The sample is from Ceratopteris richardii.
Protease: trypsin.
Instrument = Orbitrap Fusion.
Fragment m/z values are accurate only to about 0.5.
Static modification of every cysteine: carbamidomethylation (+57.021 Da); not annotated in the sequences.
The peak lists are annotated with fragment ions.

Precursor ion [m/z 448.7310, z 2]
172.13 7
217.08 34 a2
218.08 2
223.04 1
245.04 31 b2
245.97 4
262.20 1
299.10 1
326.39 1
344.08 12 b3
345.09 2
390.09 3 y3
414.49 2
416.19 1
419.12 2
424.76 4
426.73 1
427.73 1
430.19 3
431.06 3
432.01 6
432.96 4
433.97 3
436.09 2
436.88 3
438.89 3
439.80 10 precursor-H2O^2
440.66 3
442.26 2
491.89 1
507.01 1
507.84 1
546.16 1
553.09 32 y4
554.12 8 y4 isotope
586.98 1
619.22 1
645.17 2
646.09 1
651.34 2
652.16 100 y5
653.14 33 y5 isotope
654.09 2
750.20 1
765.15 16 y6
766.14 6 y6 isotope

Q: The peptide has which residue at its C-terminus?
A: K, that is, lysine.

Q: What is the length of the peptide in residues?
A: 7 residues in total.

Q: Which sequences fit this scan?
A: MLVYQDK
Match confidence: very high
Competing matches: none found

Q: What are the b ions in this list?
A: b2 and b3.

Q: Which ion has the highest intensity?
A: That's y5 at m/z 652.16, in other words the last 5 residues (VYQDK), charge 1+.